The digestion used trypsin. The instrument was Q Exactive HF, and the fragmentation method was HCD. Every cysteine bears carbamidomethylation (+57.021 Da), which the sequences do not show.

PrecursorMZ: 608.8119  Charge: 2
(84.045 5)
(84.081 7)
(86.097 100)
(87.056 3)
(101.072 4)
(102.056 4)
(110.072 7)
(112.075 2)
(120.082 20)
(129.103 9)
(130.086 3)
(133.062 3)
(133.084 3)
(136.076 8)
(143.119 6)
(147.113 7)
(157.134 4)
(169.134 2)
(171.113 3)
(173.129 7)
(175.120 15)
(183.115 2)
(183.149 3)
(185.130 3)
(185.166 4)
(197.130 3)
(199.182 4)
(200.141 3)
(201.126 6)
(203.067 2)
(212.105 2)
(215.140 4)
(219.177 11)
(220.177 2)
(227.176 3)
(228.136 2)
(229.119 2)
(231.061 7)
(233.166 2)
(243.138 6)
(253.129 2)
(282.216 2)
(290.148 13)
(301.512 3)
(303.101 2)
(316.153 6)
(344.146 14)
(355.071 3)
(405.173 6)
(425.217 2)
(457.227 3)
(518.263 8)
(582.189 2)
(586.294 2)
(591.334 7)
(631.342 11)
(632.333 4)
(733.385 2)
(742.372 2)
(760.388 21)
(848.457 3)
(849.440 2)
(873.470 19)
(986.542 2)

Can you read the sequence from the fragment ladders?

The precursor at m/z 608.8119, charge 2+, has a neutral mass of 1215.609 Da.

We read the y series from the C-terminus, starting from water plus a proton (19.018):
y1 175.120: +156.102 = R
y2 290.148: +115.028 = D
y3 405.173: +115.025 = D
y4 518.263: +113.090 = L/I
y5 631.342: +113.079 = L/I
y6 760.388: +129.046 = E
y7 873.470: +113.082 = L/I
Difference between MH+ and the last y ion: 343.15 = an unread stretch

Beginning at a proton (1.007), read the b ions from the N-terminus:
b2 231.061: +230.054 = a gap consistent with D + D
b3 344.146: +113.085 = L/I
b4 457.227: +113.081 = L/I

The steps fix [gap 230.054]LLELLDDR, where a mass stands for residues that they leave open. L is written for L/I.

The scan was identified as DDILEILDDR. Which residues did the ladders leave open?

Gap 230.054 -> DD (230.054)
Whole peptide: calculated 1215.598 Da, measured 1215.609.

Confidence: 99%
Assigned peaks: immonium E-H2O at 84.045 | immonium L/I at 86.097 | immonium E at 102.056 | y1 at 175.120 | int(IL-CO) at 199.182 | int(DI-CO) at 201.126 | a2 at 203.067 | int(IL) at 227.176 | int(DI) at 229.119 | b2 at 231.061 | y2 at 290.148 | a3 at 316.153 | b3 at 344.146 | y3 at 405.173 | b4 at 457.227 | y4 at 518.263 | y5 at 631.342 | y6-H2O at 742.372 | y6 at 760.388 | y7 at 873.470